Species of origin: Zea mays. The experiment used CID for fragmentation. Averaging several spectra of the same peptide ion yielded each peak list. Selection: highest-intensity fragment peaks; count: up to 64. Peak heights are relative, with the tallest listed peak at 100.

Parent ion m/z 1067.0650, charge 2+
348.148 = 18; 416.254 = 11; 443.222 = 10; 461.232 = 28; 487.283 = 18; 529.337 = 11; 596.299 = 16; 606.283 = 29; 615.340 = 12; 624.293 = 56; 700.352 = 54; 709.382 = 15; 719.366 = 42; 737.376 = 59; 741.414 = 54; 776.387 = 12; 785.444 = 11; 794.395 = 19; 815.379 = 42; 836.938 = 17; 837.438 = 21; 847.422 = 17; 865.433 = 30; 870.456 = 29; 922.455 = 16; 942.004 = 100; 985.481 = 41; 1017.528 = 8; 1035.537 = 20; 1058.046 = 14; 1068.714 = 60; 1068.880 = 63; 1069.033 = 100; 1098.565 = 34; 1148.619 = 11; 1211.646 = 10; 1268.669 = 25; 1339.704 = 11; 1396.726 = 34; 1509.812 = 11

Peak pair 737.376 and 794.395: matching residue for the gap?
Here the gap is 57.019, a match for glycine (G) with its residue mass of 57.021.

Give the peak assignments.
y3 416.254; y4 529.337; y6 741.414; y7 870.456; y8 985.481; y9 1098.565; y10 1211.646; y11 1268.669; y12 1339.704; y13 1396.726; y14 1509.812; y15++ 836.938; y17++ 942.004; b3 348.148; b4 461.232; b5 624.293; b6 737.376; b7 794.395; b8 865.433; b9 922.455; b10 1035.537; b11 1148.619; b4-H2O 443.222; b5-H2O 606.283; b6-H2O 719.366; b7-H2O 776.387; b8-H2O 847.422; b10-H2O 1017.528; a5 596.299; a6 709.382; a8 837.438; parent-H2O++ 1058.046; int PIYI 487.283; int PIYIGA 615.340

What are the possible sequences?
#1 SYPIYIGAGLLDEPDLLQR (prob. 99%)

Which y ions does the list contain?
y3, y4, y6, y7, y8, y9, y10, y11, y12, y13, y14, y15 and y17.

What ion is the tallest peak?
The ion observed at m/z 942.004 is y17++. It represents the last 17 residues (PIYIGAGLLDEPDLLQR), charge 2+.

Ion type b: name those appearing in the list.
b3, b4, b5, b6, b7, b8, b9, b10 and b11.